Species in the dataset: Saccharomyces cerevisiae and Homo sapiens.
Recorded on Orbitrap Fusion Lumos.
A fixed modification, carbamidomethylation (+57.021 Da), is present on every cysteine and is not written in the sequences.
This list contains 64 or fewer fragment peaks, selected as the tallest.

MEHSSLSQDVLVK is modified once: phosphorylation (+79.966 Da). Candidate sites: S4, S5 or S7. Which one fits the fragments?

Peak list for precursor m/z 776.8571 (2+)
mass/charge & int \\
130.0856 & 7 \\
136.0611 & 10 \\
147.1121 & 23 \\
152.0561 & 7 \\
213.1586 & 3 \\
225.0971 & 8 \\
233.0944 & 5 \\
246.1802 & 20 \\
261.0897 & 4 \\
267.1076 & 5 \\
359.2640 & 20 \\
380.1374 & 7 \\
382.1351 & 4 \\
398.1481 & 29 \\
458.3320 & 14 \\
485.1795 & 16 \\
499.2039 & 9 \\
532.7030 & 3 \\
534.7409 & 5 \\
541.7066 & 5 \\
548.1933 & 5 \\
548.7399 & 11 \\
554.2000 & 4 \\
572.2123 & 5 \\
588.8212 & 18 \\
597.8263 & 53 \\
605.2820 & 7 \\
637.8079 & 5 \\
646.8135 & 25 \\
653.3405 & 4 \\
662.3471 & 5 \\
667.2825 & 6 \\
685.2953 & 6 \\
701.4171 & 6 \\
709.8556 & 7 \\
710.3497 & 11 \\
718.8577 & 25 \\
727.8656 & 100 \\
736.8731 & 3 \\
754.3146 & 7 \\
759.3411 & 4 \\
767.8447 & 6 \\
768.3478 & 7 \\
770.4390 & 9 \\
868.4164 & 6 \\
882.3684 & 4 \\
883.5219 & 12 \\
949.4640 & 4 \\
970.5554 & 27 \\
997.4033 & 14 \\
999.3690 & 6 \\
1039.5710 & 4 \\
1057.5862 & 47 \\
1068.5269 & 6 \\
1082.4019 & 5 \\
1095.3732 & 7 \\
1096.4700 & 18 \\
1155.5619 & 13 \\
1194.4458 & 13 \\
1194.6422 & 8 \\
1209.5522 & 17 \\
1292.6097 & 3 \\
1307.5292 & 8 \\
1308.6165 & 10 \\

The site of modification is S7; the peptide is MEHSSLS[Phospho]QDVLVK. Looking at b5 at 572.2123, b6 at 685.2953 and y7 at 868.4164, the match is with S7, not with S5. ion(s): b4 at 485.1795, b6 at 685.2953 and y9 at 1068.5269 | fits: S7 | does not fit: S4.

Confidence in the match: 0.99
Peak labels:
  147.11 y1
  246.18 y2
  359.26 y3
  458.33 y4
  701.42 y6
  868.42 y7
  1068.53 y9
  1155.56 y10
  1292.61 y11
  646.81 y11²⁺
  261.09 b2
  398.15 b3
  485.18 b4
  572.21 b5
  685.30 b6
  1095.37 b9
  548.19 b9²⁺
  1194.45 b10
  1307.53 b11
  130.09 y1-NH3
  770.44 y7-H3PO4
  883.52 y8-H3PO4
  970.56 y9-H3PO4
  1057.59 y10-H3PO4
  1194.64 y11-H3PO4
  597.83 y11-H3PO4²⁺
  637.81 y11-H2O²⁺
  662.35 y12-H3PO4²⁺
  380.14 b3-H2O
  554.20 b5-H2O
  667.28 b6-H2O
  754.31 b7-H3PO4
  882.37 b8-H3PO4
  997.40 b9-H3PO4
  499.20 b9-H3PO4²⁺
  1096.47 b10-H3PO4
  548.74 b10-H3PO4²⁺
  1209.55 b11-H3PO4
  605.28 b11-H3PO4²⁺
  1308.62 b12-H3PO4
  233.09 a2
  727.87 precursor-H3PO4²⁺
  767.84 precursor-H2O²⁺
  768.35 precursor-NH3²⁺
  213.16 VL internal
  225.10 HS internal
  267.11 EH internal